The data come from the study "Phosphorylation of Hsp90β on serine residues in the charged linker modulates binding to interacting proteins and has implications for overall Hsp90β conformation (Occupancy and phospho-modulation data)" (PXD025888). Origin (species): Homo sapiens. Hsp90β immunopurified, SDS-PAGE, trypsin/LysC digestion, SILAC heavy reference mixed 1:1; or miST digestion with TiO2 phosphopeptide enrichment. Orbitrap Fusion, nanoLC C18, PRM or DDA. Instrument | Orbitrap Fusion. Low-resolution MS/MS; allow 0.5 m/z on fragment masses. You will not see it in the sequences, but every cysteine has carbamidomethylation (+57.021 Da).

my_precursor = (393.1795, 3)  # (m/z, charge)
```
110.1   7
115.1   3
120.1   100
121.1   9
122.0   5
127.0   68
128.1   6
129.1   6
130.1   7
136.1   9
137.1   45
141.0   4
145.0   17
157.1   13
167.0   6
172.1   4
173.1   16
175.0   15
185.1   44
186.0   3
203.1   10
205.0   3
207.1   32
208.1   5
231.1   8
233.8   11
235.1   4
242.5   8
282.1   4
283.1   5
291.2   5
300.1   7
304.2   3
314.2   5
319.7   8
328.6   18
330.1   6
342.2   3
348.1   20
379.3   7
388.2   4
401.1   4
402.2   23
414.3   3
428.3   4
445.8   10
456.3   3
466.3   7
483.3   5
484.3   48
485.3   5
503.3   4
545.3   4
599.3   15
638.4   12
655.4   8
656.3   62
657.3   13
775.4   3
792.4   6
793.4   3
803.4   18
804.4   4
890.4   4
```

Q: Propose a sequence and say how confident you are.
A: GDDSFGDK[Label:13C(6)15N(2)]YR[Label:13C(6)15N(4)] (0.99)

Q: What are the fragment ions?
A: 120.1 (immonium F), 136.1 (immonium Y), 145.0 (a2), 173.1 (b2), 185.1 (y1), 300.1 (y4^2), 328.6 (y5^2), 348.1 (y2), 402.2 (y6^2), 445.8 (y7^2), 466.3 (y3-H2O), 484.3 (y3), 485.3 (y3 13C), 503.3 (y8^2), 599.3 (y4), 638.4 (y5-H2O), 656.3 (y5), 657.3 (y5 13C), 803.4 (y6), 804.4 (y6 13C), 890.4 (y7)

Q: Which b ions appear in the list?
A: b2.

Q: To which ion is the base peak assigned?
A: m/z 120.1 is due to immonium F, that is, the immonium ion of phenylalanine.

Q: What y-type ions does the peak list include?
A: y1, y2, y3, y4, y5, y6, y7 and y8.

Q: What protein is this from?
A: Eukaryotic translation initiation factor 4B (EIF4B, P23588), residues 216 to 225.